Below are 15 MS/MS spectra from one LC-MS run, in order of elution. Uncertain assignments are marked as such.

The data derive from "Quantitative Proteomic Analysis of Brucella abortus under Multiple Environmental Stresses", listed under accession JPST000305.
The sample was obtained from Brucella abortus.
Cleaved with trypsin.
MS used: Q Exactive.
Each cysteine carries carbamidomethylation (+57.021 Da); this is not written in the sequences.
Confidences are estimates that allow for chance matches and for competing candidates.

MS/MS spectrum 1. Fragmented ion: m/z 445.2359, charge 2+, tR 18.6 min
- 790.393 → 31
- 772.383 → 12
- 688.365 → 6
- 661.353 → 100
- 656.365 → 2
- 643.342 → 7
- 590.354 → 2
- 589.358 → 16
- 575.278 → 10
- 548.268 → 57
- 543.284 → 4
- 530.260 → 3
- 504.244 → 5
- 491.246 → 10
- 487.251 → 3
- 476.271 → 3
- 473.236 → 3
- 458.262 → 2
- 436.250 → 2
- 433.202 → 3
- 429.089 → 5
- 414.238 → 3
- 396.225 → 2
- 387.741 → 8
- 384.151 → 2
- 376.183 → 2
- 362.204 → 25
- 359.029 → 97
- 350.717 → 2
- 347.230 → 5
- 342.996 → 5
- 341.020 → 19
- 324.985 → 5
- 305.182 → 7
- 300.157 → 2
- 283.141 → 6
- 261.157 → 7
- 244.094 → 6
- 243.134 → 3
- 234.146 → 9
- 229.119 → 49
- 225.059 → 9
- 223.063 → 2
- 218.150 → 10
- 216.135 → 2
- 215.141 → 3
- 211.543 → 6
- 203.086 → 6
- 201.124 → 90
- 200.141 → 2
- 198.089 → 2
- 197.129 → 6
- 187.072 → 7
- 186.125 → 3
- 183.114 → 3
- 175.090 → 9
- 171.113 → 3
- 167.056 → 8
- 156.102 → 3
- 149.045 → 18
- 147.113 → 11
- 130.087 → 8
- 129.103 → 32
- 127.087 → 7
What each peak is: 661.353 is y7; 201.124 is a2; 548.268 is y6; 229.119 is b2; 129.103 is y1-H2O; 790.393 is y8; 362.204 is y4; 772.383 is y8-H2O; 147.113 is y1; 491.246 is y5; 218.150 is y2; 130.087 is y1-NH3; 643.342 is y7-H2O; 187.072 is internal GE; 305.182 is y3; 244.094 is internal GEG; 171.113 is internal LG; 473.236 is y5-H2O; 215.141 is internal EL-CO; 530.260 is y6-H2O; 243.134 is internal EL; 200.141 is y2-H2O; 300.157 is internal ELG
Peptide call: VELGEGSAK
Conf.: near certain
Mods: none
Formula: C37H64N10O15
Precursor mass error: +2.2 ppm
Protein match: Electron transfer flavoprotein subunit beta (etfB, Q57AT3)
Precursor neutral mass: 888.457 Da

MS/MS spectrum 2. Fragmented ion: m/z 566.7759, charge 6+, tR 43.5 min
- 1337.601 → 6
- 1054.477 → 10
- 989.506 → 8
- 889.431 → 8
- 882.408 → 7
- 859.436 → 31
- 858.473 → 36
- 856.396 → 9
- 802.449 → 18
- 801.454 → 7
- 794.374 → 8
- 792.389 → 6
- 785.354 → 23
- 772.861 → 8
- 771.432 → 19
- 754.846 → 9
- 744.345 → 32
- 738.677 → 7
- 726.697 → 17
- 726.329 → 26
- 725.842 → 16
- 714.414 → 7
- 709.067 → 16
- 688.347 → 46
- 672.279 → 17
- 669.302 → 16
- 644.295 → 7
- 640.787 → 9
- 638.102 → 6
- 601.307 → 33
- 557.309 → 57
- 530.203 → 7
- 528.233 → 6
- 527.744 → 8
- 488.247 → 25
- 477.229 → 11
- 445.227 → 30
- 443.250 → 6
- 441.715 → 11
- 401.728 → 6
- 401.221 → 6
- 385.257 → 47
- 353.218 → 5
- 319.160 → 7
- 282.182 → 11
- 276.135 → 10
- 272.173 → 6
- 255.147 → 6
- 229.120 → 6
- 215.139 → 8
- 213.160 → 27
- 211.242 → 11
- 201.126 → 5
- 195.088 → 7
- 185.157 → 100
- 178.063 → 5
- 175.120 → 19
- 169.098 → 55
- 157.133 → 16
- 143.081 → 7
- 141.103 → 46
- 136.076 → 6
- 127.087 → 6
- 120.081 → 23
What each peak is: 557.309 is y5; 385.257 is y3; 688.347 is y6; 744.345 is y21^3; 213.160 is b2; 175.120 is y1; 725.842 is y14^2; 669.302 is y13^2; 441.715 is y8^2; 282.182 is internal PAL; 1054.477 is y10; 640.787 is y12^2; 794.374 is y15^2; 527.744 is y10^2; 644.295 is internal PGNTHH; 1337.601 is y13; 136.076 is immonium Y; 255.147 is y2-NH3; 272.173 is y2; 353.218 is internal PALA
Peptide call: IVPALAAGGHYDPGNTHHHLGPEGDGHMGDLPR
Conf.: very likely
Mods: none
Formula: C147H219N47O45S
Precursor mass error: +3.0 ppm
Protein match: Superoxide dismutase [Cu-Zn] (sodC, P15453)
Precursor neutral mass: 3394.612 Da
Probable co-eluting peptide: AAMSGLLSPER (2+), giving 143.081 is b2; 488.247 is y4; 714.414 is y6; 858.473 is y8; 989.506 is y9

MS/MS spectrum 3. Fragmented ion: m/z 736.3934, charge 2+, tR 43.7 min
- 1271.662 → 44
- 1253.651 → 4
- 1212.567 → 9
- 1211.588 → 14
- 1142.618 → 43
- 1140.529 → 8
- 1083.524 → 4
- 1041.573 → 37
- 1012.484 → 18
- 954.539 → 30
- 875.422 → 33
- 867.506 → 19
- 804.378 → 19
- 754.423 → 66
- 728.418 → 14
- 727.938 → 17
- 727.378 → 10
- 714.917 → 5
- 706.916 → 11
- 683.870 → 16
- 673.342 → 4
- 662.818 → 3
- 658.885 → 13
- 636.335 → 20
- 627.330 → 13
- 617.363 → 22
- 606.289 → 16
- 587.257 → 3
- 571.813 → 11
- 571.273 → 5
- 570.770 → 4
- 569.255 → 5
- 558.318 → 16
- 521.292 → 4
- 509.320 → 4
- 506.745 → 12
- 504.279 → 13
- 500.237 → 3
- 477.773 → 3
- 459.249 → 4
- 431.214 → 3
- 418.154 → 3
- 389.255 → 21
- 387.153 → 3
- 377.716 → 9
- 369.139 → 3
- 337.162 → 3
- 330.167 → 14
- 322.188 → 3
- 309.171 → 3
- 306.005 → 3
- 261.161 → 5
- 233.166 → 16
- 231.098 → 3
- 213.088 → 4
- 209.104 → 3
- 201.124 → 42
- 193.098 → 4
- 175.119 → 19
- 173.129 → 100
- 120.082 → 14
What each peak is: 173.129 is a2; 754.423 is y6; 1271.662 is y11; 1142.618 is y10; 201.124 is b2; 1041.573 is y9; 954.539 is y8; 617.363 is y5; 389.255 is y3; 636.335 is y11^2; 175.119 is y1; 867.506 is y7; 683.870 is y12-H2O^2; 330.167 is b3; 627.330 is y11-H2O^2; 504.279 is y4; 571.813 is y10^2; 377.716 is y6^2; 1253.651 is y11-H2O; 213.088 is internal ET-H2O; 521.292 is y9^2; 477.773 is y8^2; 431.214 is b4; 231.098 is internal ET; 500.237 is b5-H2O
Peptide call: SIETSSIHLDTIR
Conf.: near certain
Mods: none
Formula: C62H106N18O23
Precursor mass error: +3.0 ppm
Protein match: Na/Pi-cotransporter family protein (BruAb1_1476, Q57C30)
Precursor neutral mass: 1470.772 Da
Probable co-eluting peptide: FLAGAHAMDVHFR (2+), giving 261.161 is b2; 322.188 is y2; 459.249 is y3; 558.318 is y4; 673.342 is y5; 875.422 is y7; 1012.484 is y8; 1083.524 is y9

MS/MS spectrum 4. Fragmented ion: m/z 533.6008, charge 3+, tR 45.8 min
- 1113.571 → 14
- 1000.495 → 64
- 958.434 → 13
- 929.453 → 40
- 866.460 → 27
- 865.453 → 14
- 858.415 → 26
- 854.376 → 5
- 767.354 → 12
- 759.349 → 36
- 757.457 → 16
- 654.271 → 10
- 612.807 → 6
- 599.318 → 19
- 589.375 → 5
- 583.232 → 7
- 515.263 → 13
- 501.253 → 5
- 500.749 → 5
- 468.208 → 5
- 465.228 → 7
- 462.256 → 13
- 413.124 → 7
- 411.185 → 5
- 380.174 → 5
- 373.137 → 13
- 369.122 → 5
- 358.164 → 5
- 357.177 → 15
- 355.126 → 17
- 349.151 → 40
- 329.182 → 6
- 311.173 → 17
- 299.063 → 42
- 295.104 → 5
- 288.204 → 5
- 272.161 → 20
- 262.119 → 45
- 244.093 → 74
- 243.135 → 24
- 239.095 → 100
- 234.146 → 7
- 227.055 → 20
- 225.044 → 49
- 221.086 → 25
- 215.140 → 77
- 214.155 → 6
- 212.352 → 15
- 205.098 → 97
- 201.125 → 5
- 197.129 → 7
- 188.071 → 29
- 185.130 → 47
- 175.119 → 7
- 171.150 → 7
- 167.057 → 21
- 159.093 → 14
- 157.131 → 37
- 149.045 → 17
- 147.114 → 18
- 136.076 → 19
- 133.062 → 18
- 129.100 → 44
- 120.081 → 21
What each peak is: 215.140 is a2; 1000.495 is b9; 929.453 is y8; 759.349 is y6; 858.415 is y7; 243.135 is b2; 599.318 is y5; 147.114 is y1; 355.126 is internal EDQ-H2O; 357.177 is internal DQI; 1113.571 is y10; 462.256 is y4; 373.137 is internal EDQ; 413.124 is internal CHD; 234.146 is y2; 465.228 is y8^2; 612.807 is y11-NH3^2; 501.253 is y9^2+i; 380.174 is y6^2; 468.208 is b4-H2O; 500.749 is y9^2; 358.164 is b3
Peptide call: LEDQIAAVCHDLSK
Conf.: near certain
Mods: only the fixed ones
Formula: C67H111N19O24S
Precursor mass error: +2.2 ppm
Protein match: Glutamine--fructose-6-phosphate aminotransferase [isomerizing] (glmS, Q577Y1)
Precursor neutral mass: 1597.781 Da

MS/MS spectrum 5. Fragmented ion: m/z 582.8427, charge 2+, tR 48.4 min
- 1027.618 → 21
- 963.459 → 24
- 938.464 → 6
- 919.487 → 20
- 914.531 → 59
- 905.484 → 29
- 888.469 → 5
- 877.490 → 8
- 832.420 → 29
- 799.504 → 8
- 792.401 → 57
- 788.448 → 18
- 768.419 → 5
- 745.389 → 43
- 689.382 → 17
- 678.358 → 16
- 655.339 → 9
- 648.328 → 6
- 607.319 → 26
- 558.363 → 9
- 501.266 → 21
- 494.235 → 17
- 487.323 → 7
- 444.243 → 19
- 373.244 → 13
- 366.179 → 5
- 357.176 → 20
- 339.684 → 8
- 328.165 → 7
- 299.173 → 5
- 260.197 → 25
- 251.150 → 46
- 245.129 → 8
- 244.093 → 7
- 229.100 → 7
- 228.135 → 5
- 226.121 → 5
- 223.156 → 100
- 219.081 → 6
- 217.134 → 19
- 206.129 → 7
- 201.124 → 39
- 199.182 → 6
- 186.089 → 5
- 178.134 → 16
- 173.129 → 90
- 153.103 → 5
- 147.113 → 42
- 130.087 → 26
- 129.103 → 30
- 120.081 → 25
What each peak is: 223.156 is a2; 914.531 is y8; 792.401 is b7; 251.150 is b2; 147.113 is y1; 129.103 is y1-H2O; 905.484 is b8; 130.087 is y1-NH3; 607.319 is b5; 260.197 is y2; 1027.618 is y9; 357.176 is internal IDQ; 444.243 is b8-H2O^2; 494.235 is b4; 678.358 is b6; 558.363 is y5; 339.684 is b6^2; 799.504 is y7; 877.490 is a8; 487.323 is y4; 244.093 is internal DQ; 299.173 is internal IAN; 888.469 is b8-NH3; 366.179 is b3; 228.135 is internal NL; 186.089 is internal AN
Peptide call: HIDQIANLLK
Conf.: near certain
Mods: none
Formula: C52H89N15O15
Precursor mass error: +3.9 ppm
Protein match: Thymidylate synthase (thyA, Q57CA9)
Precursor neutral mass: 1163.671 Da

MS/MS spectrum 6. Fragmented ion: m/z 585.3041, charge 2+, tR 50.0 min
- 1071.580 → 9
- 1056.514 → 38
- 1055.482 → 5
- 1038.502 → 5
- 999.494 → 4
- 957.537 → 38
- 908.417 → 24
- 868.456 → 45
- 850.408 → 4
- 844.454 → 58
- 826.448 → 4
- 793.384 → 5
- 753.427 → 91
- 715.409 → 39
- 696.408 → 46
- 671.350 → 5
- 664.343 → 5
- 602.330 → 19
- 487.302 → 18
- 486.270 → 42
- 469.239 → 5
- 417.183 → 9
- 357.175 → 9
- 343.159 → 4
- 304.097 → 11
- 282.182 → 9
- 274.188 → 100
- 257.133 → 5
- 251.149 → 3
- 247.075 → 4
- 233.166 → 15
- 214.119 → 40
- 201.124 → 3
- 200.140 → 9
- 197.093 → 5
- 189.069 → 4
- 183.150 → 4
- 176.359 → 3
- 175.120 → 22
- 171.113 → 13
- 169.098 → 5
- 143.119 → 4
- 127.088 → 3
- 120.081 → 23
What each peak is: 274.188 is y2; 753.427 is y7; 696.408 is y6; 868.456 is y8; 486.270 is y4; 1056.514 is y10; 175.120 is y1; 171.113 is b2; 304.097 is internal GMD; 417.183 is b4; 469.239 is y4-NH3; 1038.502 is y10-H2O; 189.069 is internal GM; 143.119 is a2; 247.075 is internal MD; 999.494 is y9
Peptide call: LGMDGPLPDVR
Conf.: near certain
Mods: none
Formula: C50H84N14O16S
Precursor mass error: +2.2 ppm
Protein match: NarH, respiratory nitrate reductase, beta subunit (narH, Q577B3)
Precursor neutral mass: 1168.594 Da
Probable co-eluting peptide: VNIEIDQLAR (2+), giving 214.119 is b2; 487.302 is y4; 602.330 is y5; 715.409 is y6; 844.454 is y7; 957.537 is y8; 1071.580 is y9

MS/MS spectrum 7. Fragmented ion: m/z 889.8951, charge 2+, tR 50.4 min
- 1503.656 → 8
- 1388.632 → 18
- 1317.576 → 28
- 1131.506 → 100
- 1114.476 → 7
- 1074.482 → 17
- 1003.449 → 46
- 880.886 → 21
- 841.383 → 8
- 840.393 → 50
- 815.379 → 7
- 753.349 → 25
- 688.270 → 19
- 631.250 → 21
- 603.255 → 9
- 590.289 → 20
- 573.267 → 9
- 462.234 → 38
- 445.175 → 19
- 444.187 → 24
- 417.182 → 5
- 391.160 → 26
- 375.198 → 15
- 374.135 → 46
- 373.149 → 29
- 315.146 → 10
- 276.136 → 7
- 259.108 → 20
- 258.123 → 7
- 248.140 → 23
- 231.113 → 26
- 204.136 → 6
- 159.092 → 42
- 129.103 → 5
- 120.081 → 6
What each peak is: 1131.506 is y11; 840.393 is y8; 374.135 is b3-NH3; 1003.449 is y9; 159.092 is immonium W; 462.234 is y5; 373.149 is b3-H2O; 1317.576 is b11; 391.160 is b3; 753.349 is y7; 444.187 is b4-H2O; 248.140 is a2; 880.886 is prec-H2O^2; 631.250 is b5-NH3; 259.108 is b2-NH3; 590.289 is y6; 445.175 is b4-NH3; 688.270 is b6-NH3; 1388.632 is y13; 1074.482 is y10; 375.198 is y4; 315.146 is internal AWG; 573.267 is y6-NH3; 1503.656 is y14; 258.123 is b2-H2O; 1114.476 is y11-NH3; 276.136 is b2; 204.136 is y2; 120.081 is immonium F; 129.103 is y1-H2O
Peptide call: QFDAWGAYSYQSGNGK
Conf.: near certain
Mods: none
Formula: C80H107N21O26
Precursor mass error: +3.4 ppm
Protein match: Uncharacterized protein (BruAb1_0078, Q57FT8)
Precursor neutral mass: 1777.776 Da

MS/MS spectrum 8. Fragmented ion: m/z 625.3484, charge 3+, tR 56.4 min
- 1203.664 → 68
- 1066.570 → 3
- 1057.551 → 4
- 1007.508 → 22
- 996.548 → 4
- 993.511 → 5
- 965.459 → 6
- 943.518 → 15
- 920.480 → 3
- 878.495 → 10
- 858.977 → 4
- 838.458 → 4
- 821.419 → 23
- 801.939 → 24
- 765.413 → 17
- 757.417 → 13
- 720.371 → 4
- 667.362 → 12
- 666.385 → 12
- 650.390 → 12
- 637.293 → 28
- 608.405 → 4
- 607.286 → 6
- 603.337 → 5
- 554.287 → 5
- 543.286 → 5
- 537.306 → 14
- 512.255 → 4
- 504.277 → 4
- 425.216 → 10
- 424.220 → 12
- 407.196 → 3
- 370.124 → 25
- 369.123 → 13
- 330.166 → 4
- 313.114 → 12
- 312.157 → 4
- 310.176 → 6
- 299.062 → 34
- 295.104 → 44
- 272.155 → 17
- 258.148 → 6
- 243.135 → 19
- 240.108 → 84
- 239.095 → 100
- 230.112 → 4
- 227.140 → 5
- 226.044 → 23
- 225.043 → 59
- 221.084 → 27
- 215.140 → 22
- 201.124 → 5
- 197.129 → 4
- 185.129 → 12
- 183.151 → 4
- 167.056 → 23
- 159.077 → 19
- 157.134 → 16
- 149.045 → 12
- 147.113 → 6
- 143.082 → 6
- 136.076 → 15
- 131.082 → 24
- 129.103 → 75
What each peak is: 129.103 is y1-H2O; 1203.664 is y10; 131.082 is a2; 801.939 is y14^2; 159.077 is b2; 272.155 is b3; 765.413 is y6; 136.076 is immonium Y; 537.306 is y4; 757.417 is y13-H2O^2; 424.220 is y3; 650.390 is y5; 666.385 is y11^2; 878.495 is y7; 310.176 is y2; 147.113 is y1; 993.511 is y8; 543.286 is b6; 996.548 is b10; 407.196 is y3-NH3
Peptide call: SAIAAEKPIDIDIINYK
Conf.: near certain
Mods: none
Formula: C85H140N20O27
Precursor mass error: +2.0 ppm
Protein match: Blue-light-activated histidine kinase (BruAb2_0636, Q577Y7)
Precursor neutral mass: 1873.023 Da

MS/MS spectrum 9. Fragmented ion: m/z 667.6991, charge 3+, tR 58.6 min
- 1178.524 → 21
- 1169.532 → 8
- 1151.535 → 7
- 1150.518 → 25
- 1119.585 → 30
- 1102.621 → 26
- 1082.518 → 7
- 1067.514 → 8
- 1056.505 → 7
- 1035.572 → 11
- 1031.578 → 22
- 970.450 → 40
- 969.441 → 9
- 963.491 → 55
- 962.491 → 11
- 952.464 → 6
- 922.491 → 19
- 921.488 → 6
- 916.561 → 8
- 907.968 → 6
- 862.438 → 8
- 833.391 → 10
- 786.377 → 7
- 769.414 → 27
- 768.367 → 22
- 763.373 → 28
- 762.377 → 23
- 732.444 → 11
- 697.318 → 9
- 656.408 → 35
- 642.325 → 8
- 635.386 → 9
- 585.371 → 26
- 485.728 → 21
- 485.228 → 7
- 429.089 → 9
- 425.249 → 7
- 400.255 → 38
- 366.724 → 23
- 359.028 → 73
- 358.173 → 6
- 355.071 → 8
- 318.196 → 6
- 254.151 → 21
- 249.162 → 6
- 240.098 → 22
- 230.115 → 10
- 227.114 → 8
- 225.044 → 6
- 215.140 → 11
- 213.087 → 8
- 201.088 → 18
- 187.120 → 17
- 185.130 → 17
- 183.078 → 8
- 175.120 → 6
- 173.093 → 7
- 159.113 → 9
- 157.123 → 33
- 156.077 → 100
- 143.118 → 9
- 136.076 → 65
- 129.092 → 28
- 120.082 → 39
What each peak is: 120.082 is immonium F; 400.255 is y4; 656.408 is y7; 585.371 is y6; 1102.621 is y11; 240.098 is b2-NH3; 1031.578 is y10; 768.367 is b8-H2O; 254.151 is internal PGV; 230.115 is internal SAA; 697.318 is b7-H2O; 1067.514 is b11-H2O; 916.561 is y9; 786.377 is b8; 358.173 is b3
Peptide call: QQTQSAAAIADFLAGKPGVK
Conf.: very likely
Mods: none
Formula: C88H145N25O28
Precursor mass error: +3.2 ppm
Protein match: O-succinylhomoserine sulfhydrylase (metZ, Q57F53)
Precursor neutral mass: 2000.075 Da

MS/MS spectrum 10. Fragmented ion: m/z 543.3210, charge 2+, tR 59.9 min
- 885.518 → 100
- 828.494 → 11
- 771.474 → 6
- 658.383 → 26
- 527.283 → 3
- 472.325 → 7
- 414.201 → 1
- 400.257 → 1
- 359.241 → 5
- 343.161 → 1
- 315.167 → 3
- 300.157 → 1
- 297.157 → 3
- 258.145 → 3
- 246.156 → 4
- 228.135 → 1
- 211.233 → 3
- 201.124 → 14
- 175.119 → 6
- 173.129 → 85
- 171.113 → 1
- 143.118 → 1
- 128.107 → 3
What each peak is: 885.518 is y9; 173.129 is a2; 658.383 is y6; 201.124 is b2; 828.494 is y8; 472.325 is y4; 175.119 is y1; 771.474 is y7; 359.241 is y3; 246.156 is y2; 315.167 is b4; 297.157 is b4-H2O; 258.145 is b3; 300.157 is internal LDA; 343.161 is internal GGLD; 228.135 is internal LGG; 171.113 is internal LG; 143.118 is internal LG-CO
Peptide call: SLGGLDALIAR
Conf.: near certain
Mods: none
Formula: C47H84N14O15
Precursor mass error: +3.1 ppm
Protein match: phosphoserine transaminase (serC, Q57BJ3)
Precursor neutral mass: 1084.627 Da

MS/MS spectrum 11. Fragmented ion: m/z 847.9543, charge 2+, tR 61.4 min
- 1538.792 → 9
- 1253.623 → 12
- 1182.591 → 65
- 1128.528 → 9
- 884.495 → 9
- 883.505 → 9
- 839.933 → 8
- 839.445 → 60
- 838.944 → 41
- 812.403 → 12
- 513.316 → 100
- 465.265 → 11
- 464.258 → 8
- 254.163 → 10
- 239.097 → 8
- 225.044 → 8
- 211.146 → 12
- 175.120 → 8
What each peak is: 513.316 is y5; 1182.591 is b11; 839.445 is prec-NH3^2; 838.944 is prec-H2O^2; 812.403 is b7; 1253.623 is b12; 211.146 is internal PL; 254.163 is b2; 883.505 is y9; 1538.792 is y15; 175.120 is y1
Peptide call: RPGWSLDALADAPLGR
Conf.: very likely
Mods: none
Formula: C75H119N23O22
Precursor mass error: +2.4 ppm
Protein match: phosphoserine transaminase (serC, Q57BJ3)
Precursor neutral mass: 1693.894 Da

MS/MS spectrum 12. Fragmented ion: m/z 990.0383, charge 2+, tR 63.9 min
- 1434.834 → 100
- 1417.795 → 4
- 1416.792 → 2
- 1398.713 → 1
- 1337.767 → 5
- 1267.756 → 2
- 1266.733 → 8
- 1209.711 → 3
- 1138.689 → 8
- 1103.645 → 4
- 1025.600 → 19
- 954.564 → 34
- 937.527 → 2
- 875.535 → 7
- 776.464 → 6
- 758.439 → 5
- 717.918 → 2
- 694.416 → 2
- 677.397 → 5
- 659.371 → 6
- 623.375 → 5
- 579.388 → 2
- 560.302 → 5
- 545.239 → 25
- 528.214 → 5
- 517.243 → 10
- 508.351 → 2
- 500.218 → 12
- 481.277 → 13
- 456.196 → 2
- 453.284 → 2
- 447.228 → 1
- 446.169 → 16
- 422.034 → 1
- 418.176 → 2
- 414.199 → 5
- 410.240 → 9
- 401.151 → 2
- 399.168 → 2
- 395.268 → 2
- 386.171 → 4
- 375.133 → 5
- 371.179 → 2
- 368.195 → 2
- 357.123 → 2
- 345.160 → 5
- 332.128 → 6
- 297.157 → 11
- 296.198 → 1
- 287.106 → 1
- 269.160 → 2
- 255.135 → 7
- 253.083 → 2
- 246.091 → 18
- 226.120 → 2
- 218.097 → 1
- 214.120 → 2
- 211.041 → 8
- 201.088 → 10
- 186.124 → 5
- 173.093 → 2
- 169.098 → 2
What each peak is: 1434.834 is y15; 954.564 is y9; 545.239 is b5; 1025.600 is y10; 246.091 is internal MN; 446.169 is b4; 481.277 is internal PAGAIA; 297.157 is internal PAGA; 201.088 is b2; 517.243 is a5; 410.240 is internal PAGAI; 1138.689 is y11; 1266.733 is y13; 332.128 is b3; 659.371 is y6; 528.214 is b5-NH3; 375.133 is internal EMN; 345.160 is internal MNV; 414.199 is internal LDAN; 560.302 is y5; 1337.767 is y14; 758.439 is y7; 623.375 is internal PVVVLD; 186.124 is internal NV-CO; 1417.795 is y15-NH3; 1209.711 is y12; 717.918 is y15^2; 226.120 is internal PAG; 937.527 is y9-NH3; 508.351 is internal PVVVL; 173.093 is a2; 418.176 is a4; 357.123 is internal EMN-H2O; 169.098 is internal PA; 214.120 is internal NV; 395.268 is internal PVVV; 296.198 is internal PVV; 218.097 is internal MN-CO
Peptide call: AEMNVPAGAIAPVVVLDANK
Conf.: near certain
Mods: none
Formula: C87H147N23O27S
Precursor mass error: +3.2 ppm
Protein match: Valine--tRNA ligase (valS, Q57DG5)
Precursor neutral mass: 1978.062 Da

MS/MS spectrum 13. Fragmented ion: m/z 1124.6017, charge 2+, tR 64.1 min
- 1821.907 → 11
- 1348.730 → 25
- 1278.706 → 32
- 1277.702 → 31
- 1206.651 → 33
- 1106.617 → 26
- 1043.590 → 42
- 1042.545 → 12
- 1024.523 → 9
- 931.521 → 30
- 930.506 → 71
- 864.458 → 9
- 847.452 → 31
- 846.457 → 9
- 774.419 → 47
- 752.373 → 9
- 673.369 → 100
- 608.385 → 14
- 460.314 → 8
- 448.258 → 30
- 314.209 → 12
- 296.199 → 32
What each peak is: 673.369 is y6; 930.506 is y9; 774.419 is y7; 1043.590 is y10; 1206.651 is y11; 296.199 is b3-H2O; 1278.706 is y12+i; 1277.702 is y12; 448.258 is y4; 1348.730 is y13; 1042.545 is b10; 314.209 is b3; 1821.907 is y17
Peptide call: LTVLSEEQAAYIGVTPQGPFK
Conf.: near certain
Mods: none
Formula: C103H162N24O32
Precursor mass error: +4.5 ppm
Protein match: Adenosylhomocysteinase (ahcY, Q57AG3)
Precursor neutral mass: 2247.189 Da

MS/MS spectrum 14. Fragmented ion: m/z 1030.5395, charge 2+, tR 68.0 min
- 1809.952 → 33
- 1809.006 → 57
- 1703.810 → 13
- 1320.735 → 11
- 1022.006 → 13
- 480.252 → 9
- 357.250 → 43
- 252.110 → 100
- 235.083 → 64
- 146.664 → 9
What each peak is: 252.110 is b2; 235.083 is b2-NH3; 357.250 is y3; 1022.006 is prec-NH3^2; 1703.810 is b15; 1320.735 is y12
Peptide call: NHPDYLAANNFLYGLPLK
Conf.: toss-up
Precursor neutral mass: 2059.064 Da

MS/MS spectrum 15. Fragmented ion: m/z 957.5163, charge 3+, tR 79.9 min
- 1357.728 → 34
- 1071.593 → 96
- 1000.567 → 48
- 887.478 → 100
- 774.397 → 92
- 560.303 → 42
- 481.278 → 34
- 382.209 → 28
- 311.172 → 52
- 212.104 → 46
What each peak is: 887.478 is y9; 1071.593 is y11; 774.397 is y8; 311.172 is internal PNV; 1000.567 is y10; 212.104 is internal PN; 560.303 is y6; 481.278 is internal PNVAV; 1357.728 is y14; 382.209 is internal PNVA
Peptide call: AYPNVAVLAGNVATTAGTQALIDVGADAVK
Conf.: toss-up
Precursor neutral mass: 2869.527 Da